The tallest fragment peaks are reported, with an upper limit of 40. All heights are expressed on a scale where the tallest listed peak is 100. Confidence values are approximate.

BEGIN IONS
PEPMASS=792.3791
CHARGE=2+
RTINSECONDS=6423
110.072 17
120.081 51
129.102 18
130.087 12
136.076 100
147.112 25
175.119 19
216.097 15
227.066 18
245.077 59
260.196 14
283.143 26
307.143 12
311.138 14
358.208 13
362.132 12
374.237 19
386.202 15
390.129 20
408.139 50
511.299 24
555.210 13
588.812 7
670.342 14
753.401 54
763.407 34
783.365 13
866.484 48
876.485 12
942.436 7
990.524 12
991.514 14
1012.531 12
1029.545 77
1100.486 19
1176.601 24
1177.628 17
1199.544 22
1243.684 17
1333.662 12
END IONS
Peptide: EDYFYLNQHNLK
P(correct): 0.99
Mods: none
Chemical formula: C73H102N18O22
Error: +1.3 ppm
Share of listed intensity explained: 71%
Bonds covered: 9 of 11
Protein's organism: Homo sapiens
Measured neutral mass: 1582.744 Da
Ions assigned:
- imm. Y, 136.076
- y8, 1029.545
- b2, 245.077
- y6, 753.401
- imm. F, 120.081
- b3, 408.139
- y7, 866.484
- int. YF-28, 283.143
- y1, 147.112
- y4, 511.299
- b3-18, 390.129
- y3, 374.237
- b2-18, 227.066
- y1-18, 129.102
- imm. H, 110.072
- y10^2, 670.342
- int. YF, 311.138
- y2, 260.196
- precursor-18^2, 783.365
- b4, 555.210
- y1-17, 130.087
- y9^2, 588.812

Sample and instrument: Sample from Homo sapiens. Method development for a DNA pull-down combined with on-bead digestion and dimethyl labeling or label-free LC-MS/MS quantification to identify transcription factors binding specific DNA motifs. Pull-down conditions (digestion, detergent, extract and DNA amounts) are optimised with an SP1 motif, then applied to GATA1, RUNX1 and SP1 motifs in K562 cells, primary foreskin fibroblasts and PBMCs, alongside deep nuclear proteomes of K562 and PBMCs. Experimental condition: material: peripheral blood mononuclear cell nuclear extract; treatment: none (nuclear proteome); extract: nuclear extract, FASP digest; method: label-free, SAX fractionation; fraction: SAX pH 6. The fragmentation method was HCD.